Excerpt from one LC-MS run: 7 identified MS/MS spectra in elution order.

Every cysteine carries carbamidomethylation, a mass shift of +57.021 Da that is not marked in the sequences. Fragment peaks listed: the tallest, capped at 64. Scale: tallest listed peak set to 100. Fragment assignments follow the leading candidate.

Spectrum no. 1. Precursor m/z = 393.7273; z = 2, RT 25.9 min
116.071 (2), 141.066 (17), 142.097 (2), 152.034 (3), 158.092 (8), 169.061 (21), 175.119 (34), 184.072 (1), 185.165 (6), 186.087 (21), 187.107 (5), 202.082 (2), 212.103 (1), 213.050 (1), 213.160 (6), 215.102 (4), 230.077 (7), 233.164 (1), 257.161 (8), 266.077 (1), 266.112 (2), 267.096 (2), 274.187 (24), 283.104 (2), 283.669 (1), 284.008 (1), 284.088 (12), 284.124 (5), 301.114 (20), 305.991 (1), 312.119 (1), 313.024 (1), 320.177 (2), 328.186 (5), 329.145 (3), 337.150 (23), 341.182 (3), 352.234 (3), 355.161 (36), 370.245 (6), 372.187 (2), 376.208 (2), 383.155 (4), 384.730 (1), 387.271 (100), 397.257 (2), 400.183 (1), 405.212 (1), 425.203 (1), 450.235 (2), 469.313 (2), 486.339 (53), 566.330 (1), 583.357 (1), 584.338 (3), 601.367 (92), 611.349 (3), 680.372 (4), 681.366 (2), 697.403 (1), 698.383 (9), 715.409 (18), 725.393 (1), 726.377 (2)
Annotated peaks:
158.09  a2
169.06  b2-NH3
175.12  y1
185.17  VL-CO internal
186.09  b2
187.11  DV-CO internal
202.08  ND-CO internal
213.16  VL internal
215.10  DV internal
230.08  ND internal
257.16  y2-NH3
274.19  y2
283.10  b3-H2O
284.09  b3-NH3
301.11  b3
328.19  DVL internal
329.15  NDV internal
370.25  y3-NH3
372.19  a4
383.16  b4-NH3
387.27  y3
400.18  b4
469.31  y4-NH3
486.34  y4
583.36  y5-H2O
584.34  y5-NH3
601.37  y5
697.40  y6-H2O
698.38  y6-NH3
715.41  y6
Potential peptides:
1. ANDVLVR, 0.99
Theoretical neutral mass: 785.4396 Da
Measured neutral mass: 785.440 Da
Residues the ladder does not order: none

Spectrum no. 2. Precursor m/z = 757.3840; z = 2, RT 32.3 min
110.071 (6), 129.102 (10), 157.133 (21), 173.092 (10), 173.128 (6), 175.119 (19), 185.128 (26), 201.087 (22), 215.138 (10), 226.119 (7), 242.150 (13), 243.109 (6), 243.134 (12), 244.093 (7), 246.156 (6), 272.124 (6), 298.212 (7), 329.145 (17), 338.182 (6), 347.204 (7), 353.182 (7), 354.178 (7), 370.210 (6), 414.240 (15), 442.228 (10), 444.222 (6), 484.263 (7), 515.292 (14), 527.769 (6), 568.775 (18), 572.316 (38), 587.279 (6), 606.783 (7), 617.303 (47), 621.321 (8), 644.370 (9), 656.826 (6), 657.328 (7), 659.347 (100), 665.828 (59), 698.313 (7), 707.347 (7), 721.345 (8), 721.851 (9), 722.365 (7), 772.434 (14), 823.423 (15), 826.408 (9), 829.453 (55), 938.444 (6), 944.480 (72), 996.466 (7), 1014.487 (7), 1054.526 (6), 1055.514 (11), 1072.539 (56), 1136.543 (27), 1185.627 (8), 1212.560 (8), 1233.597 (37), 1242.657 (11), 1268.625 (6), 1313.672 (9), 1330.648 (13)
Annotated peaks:
173.09  a2
175.12  y1
201.09  b2
226.12  GPA internal
242.15  LQ internal
244.09  QD internal
246.16  y2
272.12  b3
329.15  b4
347.20  y3
370.21  AGLQ internal
442.23  b5
515.29  y5
527.77  y11-H2O 2+
572.32  y6
659.35  y7
772.43  y8
829.45  y9
944.48  y10
1054.53  y11-H2O
1055.51  y11-NH3
1072.54  y11
1185.63  y12
1242.66  y13
1268.63  b14
1313.67  y14
Potential peptides:
1. AEAGLQDGISGPATAR, 0.99
Theoretical neutral mass: 1512.7532 Da
Measured neutral mass: 1512.753 Da
Residues the ladder does not order: A1-E2, P12-A13

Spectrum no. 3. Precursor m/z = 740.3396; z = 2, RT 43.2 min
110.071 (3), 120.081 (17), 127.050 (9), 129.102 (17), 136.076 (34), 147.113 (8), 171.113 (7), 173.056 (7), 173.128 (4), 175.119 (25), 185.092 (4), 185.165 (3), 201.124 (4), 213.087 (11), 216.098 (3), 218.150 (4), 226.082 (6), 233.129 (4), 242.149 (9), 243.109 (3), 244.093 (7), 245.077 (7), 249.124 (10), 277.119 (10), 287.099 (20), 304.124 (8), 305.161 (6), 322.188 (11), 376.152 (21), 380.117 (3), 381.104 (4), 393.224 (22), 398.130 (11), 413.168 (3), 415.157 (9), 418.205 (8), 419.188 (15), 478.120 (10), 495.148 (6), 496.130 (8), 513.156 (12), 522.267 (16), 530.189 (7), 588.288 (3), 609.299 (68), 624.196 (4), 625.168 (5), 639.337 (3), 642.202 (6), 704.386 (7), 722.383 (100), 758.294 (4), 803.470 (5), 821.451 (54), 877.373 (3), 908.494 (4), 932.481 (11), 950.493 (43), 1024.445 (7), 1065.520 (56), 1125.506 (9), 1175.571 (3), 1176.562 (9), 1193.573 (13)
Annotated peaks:
120.08  imm(F)
173.06  b2
173.13  LS-CO internal
175.12  y1
201.12  LS internal
216.10  QD-CO internal
243.11  NQ internal
244.09  QD internal
245.08  DE internal
287.10  b3
305.16  y2-NH3
322.19  y2
393.22  y3
398.13  b4-NH3
415.16  b4
513.16  b5-NH3
522.27  y4
530.19  b5
588.29  y10-H2O 2+
609.30  y5
642.20  b6-NH3
722.38  y6
758.29  b7
821.45  y7
932.48  y8-H2O
950.49  y8
1065.52  y9
1175.57  y10-H2O
1176.56  y10-NH3
1193.57  y10
Potential peptides:
1. N[Deamidated]GNQDEVLSEAFR, 0.98
Theoretical neutral mass: 1478.6638 Da
Measured neutral mass: 1478.665 Da
Residues the ladder does not order: N1-G2

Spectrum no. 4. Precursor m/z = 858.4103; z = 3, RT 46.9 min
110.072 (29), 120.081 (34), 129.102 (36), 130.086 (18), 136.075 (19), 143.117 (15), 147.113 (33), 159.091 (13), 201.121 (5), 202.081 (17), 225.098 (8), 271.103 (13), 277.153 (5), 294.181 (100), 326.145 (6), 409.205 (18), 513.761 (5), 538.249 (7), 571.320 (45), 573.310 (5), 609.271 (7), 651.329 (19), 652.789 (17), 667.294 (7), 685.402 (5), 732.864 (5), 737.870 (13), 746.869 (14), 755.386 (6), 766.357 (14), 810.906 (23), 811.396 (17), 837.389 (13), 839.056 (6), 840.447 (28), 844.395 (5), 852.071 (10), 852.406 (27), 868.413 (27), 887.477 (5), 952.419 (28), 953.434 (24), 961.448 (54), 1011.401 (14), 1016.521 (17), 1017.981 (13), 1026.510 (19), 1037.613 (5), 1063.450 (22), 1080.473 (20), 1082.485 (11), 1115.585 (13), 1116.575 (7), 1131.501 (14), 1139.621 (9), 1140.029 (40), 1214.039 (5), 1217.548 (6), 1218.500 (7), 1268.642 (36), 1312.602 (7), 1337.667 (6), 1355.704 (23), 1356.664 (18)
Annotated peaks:
110.07  imm(H)
120.08  imm(F)
129.10  y1-H2O
130.09  y1-NH3
147.11  y1
159.09  imm(W)
225.10  SH internal
277.15  y2-NH3
294.18  y2
409.21  y3
538.25  y4
609.27  y10 2+
651.33  y5
652.79  y11 2+
766.36  y6
811.40  b13 2+
837.39  y7
852.41  prec-H2O 3+
952.42  y8
953.43  b16-NH3 2+
1063.45  y9-NH3
1080.47  y9
1131.50  b19-H2O 2+
1214.04  b20 2+
1217.55  y10
1356.66  b11
Potential peptides:
1. [Acetyl]-AVEEKIEWLESHQDADIEDFK, 0.99
Theoretical neutral mass: 2572.1969 Da
Measured neutral mass: 2572.209 Da
Residues the ladder does not order: A1-E10

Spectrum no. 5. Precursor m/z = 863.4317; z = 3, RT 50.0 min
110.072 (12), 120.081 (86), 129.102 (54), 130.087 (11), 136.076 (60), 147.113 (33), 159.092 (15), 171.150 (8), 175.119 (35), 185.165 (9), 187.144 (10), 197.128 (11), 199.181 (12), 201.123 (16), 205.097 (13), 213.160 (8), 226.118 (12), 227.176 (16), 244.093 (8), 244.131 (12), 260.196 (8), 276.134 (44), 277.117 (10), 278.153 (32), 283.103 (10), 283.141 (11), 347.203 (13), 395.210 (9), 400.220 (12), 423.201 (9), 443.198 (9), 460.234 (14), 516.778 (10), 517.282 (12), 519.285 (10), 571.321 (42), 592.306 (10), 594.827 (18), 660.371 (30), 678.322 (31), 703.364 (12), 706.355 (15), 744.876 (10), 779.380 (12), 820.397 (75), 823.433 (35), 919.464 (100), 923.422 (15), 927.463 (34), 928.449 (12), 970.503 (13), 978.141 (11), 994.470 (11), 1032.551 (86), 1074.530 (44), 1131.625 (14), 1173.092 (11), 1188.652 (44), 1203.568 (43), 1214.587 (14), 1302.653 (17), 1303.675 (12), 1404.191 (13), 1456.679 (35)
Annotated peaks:
120.08  imm(F)
129.10  y1-H2O
130.09  y1-NH3
136.08  imm(Y)
147.11  y1
185.17  VI-CO internal
213.16  VI internal
226.12  b2-H2O
244.13  b2
277.12  FE internal
278.15  y2
283.14  b3-H2O
400.22  b4
460.23  y8 2+
516.78  y9 2+
517.28  y9 2+ isotope
592.31  y5
594.83  y11 2+
660.37  b6
706.36  y6
744.88  y14 2+
820.40  y7
823.43  b7
919.46  y8
970.50  b8
1032.55  y9
1131.63  y10
1188.65  y11
1214.59  b10
1456.68  b13
Potential peptides:
1. KDGVFLYFEDNAGVIVNNKGEMK via the M+1 peak, 0.90
Theoretical neutral mass: 2586.2788 Da
Measured neutral mass: 2587.273 Da (M+1 peak)
Residues the ladder does not order: K1-D2, G3-V4, F5-L6, N11-A12, K19-E21

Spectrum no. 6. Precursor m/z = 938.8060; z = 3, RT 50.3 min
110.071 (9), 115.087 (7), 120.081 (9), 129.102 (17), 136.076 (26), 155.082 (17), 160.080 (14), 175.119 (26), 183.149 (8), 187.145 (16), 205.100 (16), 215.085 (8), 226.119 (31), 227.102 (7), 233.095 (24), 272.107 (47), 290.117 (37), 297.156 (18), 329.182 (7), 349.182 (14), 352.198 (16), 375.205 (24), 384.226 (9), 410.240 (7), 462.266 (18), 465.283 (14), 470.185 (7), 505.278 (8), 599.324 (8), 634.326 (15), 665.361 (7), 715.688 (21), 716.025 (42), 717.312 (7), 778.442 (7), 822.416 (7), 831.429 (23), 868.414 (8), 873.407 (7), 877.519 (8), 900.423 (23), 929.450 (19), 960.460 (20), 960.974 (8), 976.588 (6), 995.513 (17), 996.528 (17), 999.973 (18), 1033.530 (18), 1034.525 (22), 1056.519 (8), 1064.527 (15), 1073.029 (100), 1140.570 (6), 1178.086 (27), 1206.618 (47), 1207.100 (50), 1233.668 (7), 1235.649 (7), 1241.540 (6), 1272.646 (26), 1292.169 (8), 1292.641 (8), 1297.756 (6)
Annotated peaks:
110.07  imm(H)
120.08  imm(F)
129.10  y1-H2O
136.08  imm(Y)
155.08  GP internal
205.10  a2
215.09  b2-H2O
226.12  PQ internal
227.10  EP internal
233.10  b2
272.11  b3-H2O
290.12  b3
297.16  PQA internal
329.18  TGLG internal
410.24  LPQA internal
505.28  y4
634.33  y5
868.41  y14 2+
900.42  y7
960.46  y16 2+
1064.53  y18-NH3 2+
1073.03  y18 2+
1178.09  y20 2+
1206.62  y21 2+
1272.65  y10
Potential peptides:
1. MTGLGPLPQALYNGEPFKHEEMNIK, 0.90
Theoretical neutral mass: 2813.3881 Da
Measured neutral mass: 2813.396 Da
Residues the ladder does not order: M1-T2, P6-L7, P8-Q9, A10-L11, Y12-E15, P16-K18, H19-E20, M22-K25

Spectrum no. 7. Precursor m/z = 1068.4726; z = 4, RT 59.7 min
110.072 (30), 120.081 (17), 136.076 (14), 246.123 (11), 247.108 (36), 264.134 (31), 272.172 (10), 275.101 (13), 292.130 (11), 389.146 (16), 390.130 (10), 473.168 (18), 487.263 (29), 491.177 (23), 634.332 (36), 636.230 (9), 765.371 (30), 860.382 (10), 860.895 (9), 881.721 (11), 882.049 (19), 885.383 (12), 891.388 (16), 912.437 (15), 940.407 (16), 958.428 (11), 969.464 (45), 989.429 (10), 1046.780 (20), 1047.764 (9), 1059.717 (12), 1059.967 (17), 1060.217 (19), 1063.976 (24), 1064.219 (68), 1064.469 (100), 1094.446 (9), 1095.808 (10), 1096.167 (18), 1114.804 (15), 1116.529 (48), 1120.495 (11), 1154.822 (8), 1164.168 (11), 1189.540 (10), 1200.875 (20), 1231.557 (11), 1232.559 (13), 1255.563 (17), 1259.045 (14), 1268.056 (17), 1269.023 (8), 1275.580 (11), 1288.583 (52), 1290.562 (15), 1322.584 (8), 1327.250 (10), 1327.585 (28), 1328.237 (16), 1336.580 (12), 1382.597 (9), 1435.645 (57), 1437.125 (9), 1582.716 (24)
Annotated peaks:
110.07  imm(H)
120.08  imm(F)
136.08  imm(Y)
264.13  a2
272.17  y2
275.10  b2-NH3
292.13  b2
389.15  b3-H2O
390.13  b3-NH3
487.26  y5
491.18  b4-NH3
634.33  y6
765.37  y7
912.44  y8
969.46  y9
1063.98  prec-H2O 4+
1064.22  prec-NH3 4+
1064.47  prec-NH3 4+ isotope
1094.45  b20-NH3 2+
1116.53  y10
1200.88  y33 3+
1231.56  y11
1232.56  y11 isotope
1275.58  y23 2+
1288.58  y12
1327.25  y36 3+
1327.59  y36 3+ isotope
1336.58  b24-NH3 2+
1435.65  y13
1582.72  y14
Potential peptides:
1. QYDTYGEEGLKDGHQSSHGDIFSHFFGDFGFMFGGTPR, 0.90
Theoretical neutral mass: 4269.8552 Da
Measured neutral mass: 4269.861 Da
Residues the ladder does not order: Q1-Y2, D3-Y5, G6-Q15, S16-H24, G34-T36, P37-R38

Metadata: This sample is of Homo sapiens origin. Digestion: trypsin. Note that fragmentation was by HCD.